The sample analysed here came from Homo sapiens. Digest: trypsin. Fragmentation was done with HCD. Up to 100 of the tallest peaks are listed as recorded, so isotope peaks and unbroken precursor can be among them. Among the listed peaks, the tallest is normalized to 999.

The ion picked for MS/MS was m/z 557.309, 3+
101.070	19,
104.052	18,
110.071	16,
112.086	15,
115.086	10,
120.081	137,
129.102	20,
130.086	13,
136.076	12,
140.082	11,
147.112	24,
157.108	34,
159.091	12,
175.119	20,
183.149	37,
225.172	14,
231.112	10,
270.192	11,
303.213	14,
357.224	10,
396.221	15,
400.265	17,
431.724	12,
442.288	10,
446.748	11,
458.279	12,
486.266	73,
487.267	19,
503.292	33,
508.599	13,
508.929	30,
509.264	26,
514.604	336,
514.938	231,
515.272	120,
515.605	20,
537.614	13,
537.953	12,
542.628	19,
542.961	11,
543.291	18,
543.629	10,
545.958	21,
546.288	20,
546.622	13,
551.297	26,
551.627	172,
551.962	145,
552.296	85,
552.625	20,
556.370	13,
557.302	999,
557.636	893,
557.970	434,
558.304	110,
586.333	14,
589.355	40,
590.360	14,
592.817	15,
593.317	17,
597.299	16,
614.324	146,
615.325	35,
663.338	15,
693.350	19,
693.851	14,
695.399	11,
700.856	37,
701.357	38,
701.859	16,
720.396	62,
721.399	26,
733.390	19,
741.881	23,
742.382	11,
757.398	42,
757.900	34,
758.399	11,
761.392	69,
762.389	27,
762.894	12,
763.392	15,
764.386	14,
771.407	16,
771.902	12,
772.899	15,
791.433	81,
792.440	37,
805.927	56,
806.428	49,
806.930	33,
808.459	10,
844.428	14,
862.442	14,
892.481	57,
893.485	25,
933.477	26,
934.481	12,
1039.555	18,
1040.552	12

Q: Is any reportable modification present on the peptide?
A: No reportable modification.

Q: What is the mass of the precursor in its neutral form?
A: 1668.905 Da; that is (m/z − 1.00728) times 3.

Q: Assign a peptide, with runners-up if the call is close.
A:
- RISEQFTAMFRRK [almost certain, 99%]

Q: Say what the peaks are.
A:
mz,ion
101.070,Q immonium
104.052,M immonium
112.086,R-NH3 immonium
120.081,F immonium
129.102,y(1)-H2O
130.086,y(1)-NH3
147.112,y(1)
270.192,b(2)
303.213,y(2)
357.224,b(3)
396.221,y(6)-NH3++
431.724,b(7)++
442.288,y(3)-NH3
446.748,y(7)-NH3++
486.266,b(4)
487.267,b(4) M+1
551.297,p-H2O+++
551.627,p-NH3+++
551.962,p-NH3+++ M+1
552.296,p-NH3+++ M+2
557.302,p+++
557.636,p+++ M+1
557.970,p+++ M+2
558.304,p+++ M+3
586.333,a(5)
589.355,y(4)-NH3
590.360,y(4)-NH3 M+1
592.817,y(9)++
593.317,y(9)++ M+1
597.299,b(5)-NH3
614.324,b(5)
615.325,b(5) M+1
700.856,y(11)++
701.357,y(11)++ M+1
701.859,y(11)++ M+2
720.396,y(5)-NH3
721.399,y(5)-NH3 M+1
757.398,y(12)++
757.900,y(12)++ M+1
758.399,y(12)++ M+2
761.392,b(6)
762.389,b(6) M+1
763.392,b(6) M+2
791.433,y(6)-NH3
792.440,y(6)-NH3 M+1
808.459,y(6)
844.428,b(7)-H2O
862.442,b(7)
892.481,y(7)-NH3
893.485,y(7)-NH3 M+1
933.477,b(8)
934.481,b(8) M+1
1039.555,y(8)-NH3
1040.552,y(8)-NH3 M+1

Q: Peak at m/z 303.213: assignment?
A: mz=303.213; ion=y(2); description=the last 2 residues (RK), charge 1+

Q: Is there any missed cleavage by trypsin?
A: Cleavage did not occur after R1, R11 and R12; the total is 3.

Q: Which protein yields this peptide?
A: Tubulin beta-3 chain (TUBB3, Q13509), residues 380 to 392; it is shared, with other genes numbering 5.